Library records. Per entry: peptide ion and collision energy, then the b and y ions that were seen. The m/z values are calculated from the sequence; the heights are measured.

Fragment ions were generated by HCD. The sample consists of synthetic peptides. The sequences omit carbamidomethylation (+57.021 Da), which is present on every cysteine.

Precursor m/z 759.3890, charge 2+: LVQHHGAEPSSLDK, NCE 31
147.113 390 y1
262.140 644 y2
375.224 200 y3
478.277 274 b4
520.754 181 y10(2+)
549.288 145 y5
589.283 282 y11(2+)
615.336 385 b5
646.341 931 y6
653.313 248 y12(2+)
686.336 164 b13(2+)
702.847 241 y13(2+)
743.395 138 b7
872.437 732 b8
903.442 999 y9
1040.501 990 y10
1177.560 280 y11

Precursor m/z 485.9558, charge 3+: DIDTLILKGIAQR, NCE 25
175.119 10 y1
229.118 81 b2
303.178 4 y2
336.711 10 y6(2+)
344.145 10 b3
374.215 19 y3
393.253 23 y7(2+)
445.193 8 b4
449.795 41 y8(2+)
485.284 3 b9(2+)
487.299 6 y4
506.337 40 y9(2+)
544.320 71 y5
556.861 115 y10(2+)
558.277 5 b5
614.375 999 y11(2+)
670.917 8 y12(2+)
671.361 2 b6
672.415 34 y6
785.499 34 y7
898.583 10 y8
969.562 3 b9
1011.667 3 y9

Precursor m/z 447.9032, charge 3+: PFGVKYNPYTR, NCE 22
175.119 14 y1
245.128 120 b2
268.645 123 y4(2+)
276.167 22 y2
302.150 17 b3
325.666 10 y5(2+)
346.692 22 b6(2+)
401.218 33 b4
403.713 38 b7(2+)
439.230 38 y3
452.240 11 b8(2+)
471.246 105 y7(2+)
520.780 36 y8(2+)
529.313 13 b5
533.771 7 b9(2+)
536.283 304 y4
549.291 862 y9(2+)
622.825 999 y10(2+)
650.326 71 y5
692.377 31 b6
806.420 26 b7
813.389 85 y6
941.484 24 y7

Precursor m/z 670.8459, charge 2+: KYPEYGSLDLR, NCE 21
175.119 15 y1
288.203 886 y2
292.166 546 b2
518.261 32 b4
525.267 638 y9(2+)
603.346 13 y5
606.798 586 y10(2+)
660.367 96 y6
681.324 24 b5
823.431 88 y7
825.378 10 b7
952.473 26 y8
1049.526 999 y9
1053.489 519 b9
1212.589 133 y10

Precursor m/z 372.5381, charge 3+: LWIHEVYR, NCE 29
175.119 244 y1
300.171 25 b2
338.182 86 y2
352.180 999 y5(2+)
408.722 122 y6(2+)
437.251 198 y3
501.761 48 y7(2+)
566.293 577 y4
703.352 487 y5
816.436 81 y6